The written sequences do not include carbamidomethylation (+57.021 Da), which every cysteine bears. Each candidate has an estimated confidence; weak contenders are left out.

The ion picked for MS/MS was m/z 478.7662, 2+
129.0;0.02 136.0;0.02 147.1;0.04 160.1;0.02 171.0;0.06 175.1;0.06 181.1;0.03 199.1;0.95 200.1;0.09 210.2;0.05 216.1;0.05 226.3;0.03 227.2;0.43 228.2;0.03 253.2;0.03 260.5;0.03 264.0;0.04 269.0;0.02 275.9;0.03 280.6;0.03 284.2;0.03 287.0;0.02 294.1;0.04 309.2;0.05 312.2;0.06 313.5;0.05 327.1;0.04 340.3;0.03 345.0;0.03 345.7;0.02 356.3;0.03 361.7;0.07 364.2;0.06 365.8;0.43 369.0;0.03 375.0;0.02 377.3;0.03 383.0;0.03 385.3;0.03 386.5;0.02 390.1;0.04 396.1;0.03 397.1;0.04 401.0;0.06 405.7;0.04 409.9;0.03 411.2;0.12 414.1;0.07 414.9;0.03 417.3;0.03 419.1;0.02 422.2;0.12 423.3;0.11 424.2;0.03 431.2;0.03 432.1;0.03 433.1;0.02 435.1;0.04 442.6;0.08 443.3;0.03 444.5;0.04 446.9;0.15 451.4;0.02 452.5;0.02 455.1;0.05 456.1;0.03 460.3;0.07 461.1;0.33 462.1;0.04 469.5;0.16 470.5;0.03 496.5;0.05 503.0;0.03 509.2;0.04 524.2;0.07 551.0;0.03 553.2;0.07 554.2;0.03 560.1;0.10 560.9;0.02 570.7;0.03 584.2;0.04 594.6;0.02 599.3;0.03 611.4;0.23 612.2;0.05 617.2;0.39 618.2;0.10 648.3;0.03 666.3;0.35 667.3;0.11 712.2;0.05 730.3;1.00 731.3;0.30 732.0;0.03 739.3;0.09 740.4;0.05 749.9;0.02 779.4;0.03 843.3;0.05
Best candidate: LILGHM(+15.99)EK (prob. 99%)
Modifications: oxidation on M6
Molecular formula: C42H73N11O12S
Monoisotopic mass: 955.5161 Da
Error: +1.8 ppm
Matched intensity: 48%
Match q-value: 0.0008
From protein: Histone acetyltransferase KAT6B (Kat6b, Q8BRB7)
Residues: 781-788
Organism: Mus musculus
Order not fixed by the main ion series: H5-E7
Interpreted peaks: 147.1 y1 | 199.1 a2 | 227.2 b2 | 312.2 a3 | 340.3 b3 | 365.8 y6(2+) | 422.2 y7(2+) | 469.5 p-H2O(2+) | 560.1 y4 | 599.3 y5-H2O | 617.2 y5 | 618.2 y5 13C | 730.3 y6 | 731.3 y6 13C

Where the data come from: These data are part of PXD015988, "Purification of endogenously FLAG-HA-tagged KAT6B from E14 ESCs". The sample was obtained from Mus musculus. The sample: strain: E14 embryonic stem cells; material: nuclear extract; genotype: endogenous N-terminal FLAG-HA-tagged Kat6b; treatment: FLAG affinity purification, bait KAT6B; extract: anti-FLAG pull-down eluate, in-gel trypsin digest. Protease for the digest: trypsin. Instrument and fragmentation method: Orbitrap Fusion Lumos, HCD. Fragment masses are of low resolution, good to about 0.5 m/z.